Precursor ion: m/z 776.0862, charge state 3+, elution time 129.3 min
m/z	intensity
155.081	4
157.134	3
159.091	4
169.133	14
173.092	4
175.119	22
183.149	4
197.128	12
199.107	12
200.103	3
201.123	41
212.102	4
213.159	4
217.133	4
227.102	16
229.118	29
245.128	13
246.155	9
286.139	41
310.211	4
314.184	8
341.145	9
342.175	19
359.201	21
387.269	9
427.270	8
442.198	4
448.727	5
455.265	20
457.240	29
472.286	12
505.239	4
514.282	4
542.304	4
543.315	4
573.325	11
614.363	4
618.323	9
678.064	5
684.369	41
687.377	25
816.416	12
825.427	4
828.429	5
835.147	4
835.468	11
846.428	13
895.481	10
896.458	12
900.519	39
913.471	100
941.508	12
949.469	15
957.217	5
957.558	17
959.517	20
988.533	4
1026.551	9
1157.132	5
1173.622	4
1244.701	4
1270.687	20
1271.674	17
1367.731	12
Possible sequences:
1. FGTQALVELPPFLPENTLPSR, 99%
PTMs: none; Error: -0.0 ppm; Explained intensity: 64%; Cleavages seen: 13 of 20; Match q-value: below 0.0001; Protein: Glycosyltransferase, group 1 (SPO0553, Q5LVZ1); Position in protein: 156-176; Organism: Ruegeria pomeroyi; Observed mass: 2325.237 Da
Interpreted peaks: y_1 = 175.119, y_3 = 359.201, y_4 = 472.286, y_6 = 687.377, y_7 = 816.416, y_8 = 913.471, y_8++ = 457.240, y_9 = 1026.551, y_10 = 1173.622, y_11 = 1270.687, y_12 = 1367.731, y_12++ = 684.369, b_5 = 505.239, b_6 = 618.323, b_8 = 846.428, b_9 = 959.517, y_3-NH3 = 342.175, y_4-NH3 = 455.265, y_8-NH3++ = 448.727, b_8-H2O = 828.429, b_9-H2O = 941.508, int PE-CO = 199.107, int QA = 200.103, int VE-CO = 201.123, int LV = 213.159, int PF-CO = 217.133, int PE = 227.102, int VE = 229.118, int PF = 245.128, int PEN = 341.145

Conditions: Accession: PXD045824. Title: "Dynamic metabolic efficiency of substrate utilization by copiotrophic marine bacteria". Organisms in this study: Alteromonas macleodii and Ruegeria pomeroyi DSS-3. Sample conditions: strain: DSS-3; material: cells; medium: acetate. Enzyme used for proteolysis: trypsin. Spectra from Orbitrap Fusion.